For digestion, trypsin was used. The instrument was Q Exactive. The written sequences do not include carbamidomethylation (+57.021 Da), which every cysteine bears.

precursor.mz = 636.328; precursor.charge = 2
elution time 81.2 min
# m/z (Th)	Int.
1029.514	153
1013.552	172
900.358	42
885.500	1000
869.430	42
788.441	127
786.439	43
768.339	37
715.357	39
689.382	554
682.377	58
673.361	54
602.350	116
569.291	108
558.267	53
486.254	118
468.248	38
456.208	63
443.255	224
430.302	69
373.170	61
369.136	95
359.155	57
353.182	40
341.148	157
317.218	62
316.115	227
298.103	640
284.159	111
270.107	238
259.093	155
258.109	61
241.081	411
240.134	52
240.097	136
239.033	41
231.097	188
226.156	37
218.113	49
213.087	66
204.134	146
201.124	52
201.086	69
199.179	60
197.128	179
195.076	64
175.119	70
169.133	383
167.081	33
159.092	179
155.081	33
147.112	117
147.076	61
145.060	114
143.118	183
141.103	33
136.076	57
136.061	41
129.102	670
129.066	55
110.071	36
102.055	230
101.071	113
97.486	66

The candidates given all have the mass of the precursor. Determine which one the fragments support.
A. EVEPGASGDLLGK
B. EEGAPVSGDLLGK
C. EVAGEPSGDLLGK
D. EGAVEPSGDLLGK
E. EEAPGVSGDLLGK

Select B (EEGAPVSGDLLGK). Matching the b and y ions to the spectrum gives 6 for A, 11 for B, 7 for C, 8 for D and 9 for E.

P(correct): 0.99
Peak annotations:
mz,ion
101.071,int. GA-CO
102.055,a1
129.066,int. GA
129.102,y1-H2O
145.060,int. SG
147.112,y1
169.133,int. PV-CO
197.128,int. PV
204.134,y2
231.097,a2
240.097,int. EGA-H2O
241.081,b2-H2O
258.109,int. EGA
259.093,b2
284.159,int. PVS
298.103,b3-H2O
316.115,b3
317.218,y3
359.155,int. VSGD
369.136,b4-H2O
373.170,int. SGDL
430.302,y4
443.255,y9^2+
456.208,int. PVSGD
569.291,int. PVSGDL
602.350,y6
689.382,y7
885.500,y9
1013.552,y11